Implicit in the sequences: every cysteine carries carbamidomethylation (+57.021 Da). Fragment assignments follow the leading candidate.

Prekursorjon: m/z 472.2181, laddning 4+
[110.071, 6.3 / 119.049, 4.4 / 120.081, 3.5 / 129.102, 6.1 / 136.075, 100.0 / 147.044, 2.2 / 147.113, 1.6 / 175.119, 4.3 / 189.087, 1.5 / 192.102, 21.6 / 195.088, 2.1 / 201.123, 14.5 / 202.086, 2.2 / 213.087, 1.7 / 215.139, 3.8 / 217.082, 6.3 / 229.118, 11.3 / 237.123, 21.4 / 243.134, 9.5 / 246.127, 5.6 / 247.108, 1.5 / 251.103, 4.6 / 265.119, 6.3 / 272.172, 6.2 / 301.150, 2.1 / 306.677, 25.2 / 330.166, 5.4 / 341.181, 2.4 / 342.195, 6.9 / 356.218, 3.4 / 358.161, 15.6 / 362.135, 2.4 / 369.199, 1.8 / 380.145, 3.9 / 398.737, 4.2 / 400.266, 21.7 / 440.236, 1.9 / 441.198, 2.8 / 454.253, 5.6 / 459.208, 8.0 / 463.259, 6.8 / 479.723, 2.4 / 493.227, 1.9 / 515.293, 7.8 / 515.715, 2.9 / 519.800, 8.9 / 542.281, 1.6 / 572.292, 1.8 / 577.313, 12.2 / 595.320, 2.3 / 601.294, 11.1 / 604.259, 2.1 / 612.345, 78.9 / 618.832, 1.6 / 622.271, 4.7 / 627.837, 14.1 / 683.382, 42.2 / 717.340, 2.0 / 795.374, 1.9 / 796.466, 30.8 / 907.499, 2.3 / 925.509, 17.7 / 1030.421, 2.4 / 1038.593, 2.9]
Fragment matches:
ion	m/z
Imm-H	110.071
Imm-F	120.081
Imm-Y	136.075
y1	175.119
a2	251.103
y5²⁺	301.150
y8²⁺	479.723
y5	601.294
y7	795.374
Matches:
1) DYKPFNYYGHPEAER (confidence 90%)
PTMs: none
Elemental formula: C87H116N22O26
Monoisotopic mass: 1884.8431 Da
Precursor mass error: +0.1 ppm
Explained intensity: 22%
Precursor neutral mass: 1884.843 Da
Order not fixed by the main ion series: D1-Y7, G9-H10, P11-E14

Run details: Enzyme: trypsin. Spectra were recorded on Orbitrap Exploris 480 using HCD fragmentation.